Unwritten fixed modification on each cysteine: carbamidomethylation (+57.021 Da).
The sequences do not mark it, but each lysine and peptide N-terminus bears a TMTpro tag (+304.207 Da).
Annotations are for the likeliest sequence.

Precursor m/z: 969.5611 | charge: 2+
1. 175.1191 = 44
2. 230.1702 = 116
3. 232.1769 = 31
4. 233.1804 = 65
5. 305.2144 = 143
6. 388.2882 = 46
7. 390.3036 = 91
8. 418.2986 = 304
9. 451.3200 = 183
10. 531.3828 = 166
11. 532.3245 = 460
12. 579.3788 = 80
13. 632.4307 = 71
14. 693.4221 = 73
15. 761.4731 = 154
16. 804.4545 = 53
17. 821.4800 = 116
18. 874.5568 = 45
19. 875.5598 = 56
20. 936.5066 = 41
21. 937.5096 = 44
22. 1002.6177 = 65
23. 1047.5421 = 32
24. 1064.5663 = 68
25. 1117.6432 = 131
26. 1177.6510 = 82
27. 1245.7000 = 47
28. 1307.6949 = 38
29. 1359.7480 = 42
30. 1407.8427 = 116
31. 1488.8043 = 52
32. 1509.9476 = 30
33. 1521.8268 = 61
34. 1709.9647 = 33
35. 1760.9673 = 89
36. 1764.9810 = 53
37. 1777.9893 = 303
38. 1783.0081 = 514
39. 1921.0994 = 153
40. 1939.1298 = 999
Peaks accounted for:
  451.3200 y1 +K
  579.3788 y2 +Q
  693.4221 y3 +N
  821.4800 y4 +Q
  936.5066 y5 +D
  1064.5663 y6 +Q
  1177.6510 y7 +L
  418.2986 b1 +L
  531.3828 b2 +I
  632.4307 b3 +T
  761.4731 b4 +E
  874.5568 b5 +L
  1002.6177 b6 +Q
  1117.6432 b7 +D
  1245.7000 b8 +Q
  1359.7480 b9 +N
  804.4545 y4-NH3
  1047.5421 y6-NH3
  390.3036 a1
  305.2144 cleaved tag
  937.5096 y5 M+1
Best hit: LITELQDQNQK (confidence 0.99)
Modifications: only the fixed ones | Chemical formula: C72[13C]14H146N18[15N]4O27 | Calculated mass: 1937.1079 Da | Error: -0.1 ppm | Intensity explained: 38% | Backbone bonds with an ion: 10 of 10 | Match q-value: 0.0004 | From protein: Kinesin-like protein (KIF5B, A0A9F2R9D9) | Position in protein: 729-739 | Organism: Python bivittatus | Order not fixed by the main ion series: none

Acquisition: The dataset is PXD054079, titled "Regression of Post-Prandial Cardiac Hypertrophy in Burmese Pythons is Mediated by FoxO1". Origin (species): Python bivittatus. Sample conditions: material: heart ventricle tissue; mixed: pooled feeding timepoints (TMT multiplex). Proteins were cut into peptides with trypsin. MS instrument: Q Exactive HF-X. Fragment m/z values are singly charged equivalents where a charge could be assigned, and as recorded otherwise.